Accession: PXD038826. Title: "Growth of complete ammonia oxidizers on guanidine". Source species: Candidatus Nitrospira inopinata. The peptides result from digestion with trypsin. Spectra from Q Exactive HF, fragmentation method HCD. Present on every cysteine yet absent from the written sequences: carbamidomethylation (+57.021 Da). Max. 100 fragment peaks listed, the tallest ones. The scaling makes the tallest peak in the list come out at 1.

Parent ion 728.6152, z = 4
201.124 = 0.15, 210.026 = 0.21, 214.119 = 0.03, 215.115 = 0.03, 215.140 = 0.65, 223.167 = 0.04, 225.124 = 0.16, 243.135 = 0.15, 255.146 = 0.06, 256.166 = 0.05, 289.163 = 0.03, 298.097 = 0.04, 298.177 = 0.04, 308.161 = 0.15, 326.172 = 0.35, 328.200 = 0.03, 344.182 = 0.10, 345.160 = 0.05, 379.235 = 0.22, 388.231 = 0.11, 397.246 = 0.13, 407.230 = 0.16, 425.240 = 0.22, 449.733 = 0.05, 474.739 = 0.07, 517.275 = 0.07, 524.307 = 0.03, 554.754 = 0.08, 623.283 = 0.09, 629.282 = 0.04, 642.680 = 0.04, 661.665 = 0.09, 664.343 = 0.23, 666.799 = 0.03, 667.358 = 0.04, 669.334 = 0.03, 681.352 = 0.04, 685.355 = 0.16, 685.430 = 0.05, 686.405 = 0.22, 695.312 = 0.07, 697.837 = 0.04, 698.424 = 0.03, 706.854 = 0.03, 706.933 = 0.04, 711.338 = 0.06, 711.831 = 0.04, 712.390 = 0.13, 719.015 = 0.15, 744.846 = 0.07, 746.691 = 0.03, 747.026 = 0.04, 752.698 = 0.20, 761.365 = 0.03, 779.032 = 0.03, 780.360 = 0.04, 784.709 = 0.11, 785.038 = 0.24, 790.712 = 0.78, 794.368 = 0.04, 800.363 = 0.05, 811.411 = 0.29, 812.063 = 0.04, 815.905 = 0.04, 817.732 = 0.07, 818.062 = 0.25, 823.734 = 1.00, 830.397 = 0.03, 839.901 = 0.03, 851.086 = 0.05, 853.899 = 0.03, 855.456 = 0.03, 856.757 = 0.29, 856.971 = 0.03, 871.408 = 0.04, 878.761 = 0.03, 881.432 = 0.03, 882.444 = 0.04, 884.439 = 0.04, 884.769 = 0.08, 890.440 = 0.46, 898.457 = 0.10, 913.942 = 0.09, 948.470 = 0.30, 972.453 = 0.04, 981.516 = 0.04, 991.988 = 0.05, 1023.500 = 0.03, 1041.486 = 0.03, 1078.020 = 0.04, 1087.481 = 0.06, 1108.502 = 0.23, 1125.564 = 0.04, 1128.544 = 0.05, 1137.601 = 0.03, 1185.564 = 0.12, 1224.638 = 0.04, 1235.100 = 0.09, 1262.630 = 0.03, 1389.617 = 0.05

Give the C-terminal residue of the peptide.
Arginine, i.e. R.

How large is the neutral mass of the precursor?
Taking the proton mass 1.00728 off the m/z and then multiplying by 4 gives 2910.432 Da.

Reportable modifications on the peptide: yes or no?
No modification to report.

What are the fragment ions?
201.124 = int. TV, 214.119 = int. VN, 215.140 = a2, 225.124 = b2-H2O, 243.135 = b2, 289.163 = y2, 298.097 = int. HC, 326.172 = b3-H2O, 344.182 = b3, 388.231 = y3, 425.240 = b4-H2O, 474.739 = y7²⁺, 517.275 = y4, 524.307 = b5-H2O, 554.754 = y8²⁺, 623.283 = y9²⁺, 661.665 = y16³⁺, 664.343 = y5, 666.799 = y10²⁺, 695.312 = y11²⁺, 719.015 = y18³⁺, 744.846 = y12²⁺, 752.698 = y19³⁺, 790.712 = y20³⁺, 800.363 = y13-NH3²⁺, 811.411 = y6, 823.734 = y21³⁺, 856.757 = y22³⁺, 890.440 = y23³⁺, 913.942 = y15²⁺, 948.470 = y7, 991.988 = y16²⁺, 1078.020 = y18²⁺, 1108.502 = y8, 1128.544 = y19²⁺, 1185.564 = y20²⁺, 1235.100 = y21²⁺, 1389.617 = y11

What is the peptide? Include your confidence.
ELTVVNTGDRPIQVGSHCHFFEVNR
Estimated probability: 99%

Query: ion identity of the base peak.
The peak at m/z 823.734 belongs to y21³⁺, i.e. the last 21 residues (VNTGDRPIQVGSHCHFFEVNR), charge 3+.